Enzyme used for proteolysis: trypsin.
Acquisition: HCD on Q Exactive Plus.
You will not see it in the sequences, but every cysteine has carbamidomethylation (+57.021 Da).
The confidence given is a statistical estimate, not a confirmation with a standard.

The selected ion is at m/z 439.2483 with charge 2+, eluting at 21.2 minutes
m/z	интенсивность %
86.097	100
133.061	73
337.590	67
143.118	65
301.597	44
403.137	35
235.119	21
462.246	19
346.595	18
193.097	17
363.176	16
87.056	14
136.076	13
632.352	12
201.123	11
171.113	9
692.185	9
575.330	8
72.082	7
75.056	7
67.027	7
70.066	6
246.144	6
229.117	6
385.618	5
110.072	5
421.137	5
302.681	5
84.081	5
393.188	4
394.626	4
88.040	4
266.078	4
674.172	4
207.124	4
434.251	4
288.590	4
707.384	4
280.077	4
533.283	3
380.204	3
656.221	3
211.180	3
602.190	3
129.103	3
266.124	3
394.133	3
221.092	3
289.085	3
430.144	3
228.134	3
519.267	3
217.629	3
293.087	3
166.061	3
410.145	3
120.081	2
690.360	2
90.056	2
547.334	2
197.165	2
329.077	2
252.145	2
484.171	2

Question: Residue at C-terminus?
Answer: Residue: asparagine (N).

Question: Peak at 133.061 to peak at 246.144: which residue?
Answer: Here the gap is 113.083, a match for leucine or isoleucine (L/I) with its residue mass of 113.084.

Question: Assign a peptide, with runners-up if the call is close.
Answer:
- GIPHQVLN (prob. 85%)

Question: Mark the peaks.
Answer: 133.061 -> y1 | 246.144 -> y2 | 707.384 -> y6 | 171.113 -> b2 | 533.283 -> b5 | 632.352 -> b6 | 228.134 -> y2-H2O | 229.117 -> y2-NH3 | 690.360 -> y6-NH3 | 143.118 -> a2 | 207.124 -> PH-CO internal | 235.119 -> PH internal | 266.124 -> HQ internal | 363.176 -> PHQ internal | 462.246 -> PHQV internal | 575.330 -> PHQVL internal | 70.066 -> imm. P | 72.082 -> imm. V | 86.097 -> imm. L/I | 87.056 -> imm. N | 110.072 -> imm. H

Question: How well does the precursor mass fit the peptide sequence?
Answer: Against the calculated m/z of 439.2482, the error is +0.3 ppm.

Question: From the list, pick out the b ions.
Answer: b2, b5 and b6.